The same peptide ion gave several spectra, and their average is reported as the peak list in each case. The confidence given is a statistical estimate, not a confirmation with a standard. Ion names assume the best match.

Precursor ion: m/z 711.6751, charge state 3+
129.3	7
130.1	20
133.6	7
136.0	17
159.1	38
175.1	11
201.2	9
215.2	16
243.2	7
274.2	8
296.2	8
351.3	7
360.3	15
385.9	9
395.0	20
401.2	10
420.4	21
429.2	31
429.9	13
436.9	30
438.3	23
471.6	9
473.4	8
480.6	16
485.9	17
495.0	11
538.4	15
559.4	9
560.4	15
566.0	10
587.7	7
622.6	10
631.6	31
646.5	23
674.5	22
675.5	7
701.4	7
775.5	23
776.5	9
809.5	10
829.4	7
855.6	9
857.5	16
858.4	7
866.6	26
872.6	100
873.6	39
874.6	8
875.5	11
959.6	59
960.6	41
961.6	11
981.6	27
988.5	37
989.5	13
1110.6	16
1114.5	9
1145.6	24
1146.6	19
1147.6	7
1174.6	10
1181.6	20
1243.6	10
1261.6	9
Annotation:
- y1 +R, 175.1
- y3 +GQ, 360.3
- y4 +I, 473.4
- y5 +S, 560.4
- y6 +N, 674.5
- y7 +T, 775.5
- y8 +P, 872.6
- y8++, 436.9
- y9 +S, 959.6
- y9++, 480.6
- y10 +W, 1145.6
- b3 +ERD, 401.2
- b3++, 201.2
- b4 +H, 538.4
- b5 +Y, 701.4
- b5++, 351.3
- b6++ +S, 395.0
- b7 +S, 875.5
- b7++, 438.3
- b8 +L, 988.5
- b8++, 495.0
- b9 +W, 1174.6
- b9++, 587.7
- b10 +S, 1261.6
- b10++, 631.6
- y8-NH3, 855.6
- b7-H2O, 857.5
- b10-H2O, 1243.6
- b10-H2O++, 622.6
- Imm-W, 159.1
- y6 isotope, 675.5
- y7 isotope, 776.5
- y8 isotope, 873.6
- y9 isotope, 960.6
- b8 isotope, 989.5
- y10 isotope, 1146.6
Best match: ERDHYSSLWSPTNSIGQR
Confidence in the match: almost certain
Modifications: none
Chemical formula: C91H137N29O31
Theoretical neutral mass: 2132.0035 Da
Bond coverage: 14 of 17

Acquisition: The sample was obtained from Zea mays. The technique used to fragment the peptides was HCD. Fragment masses are of low resolution, good to about 0.5 m/z.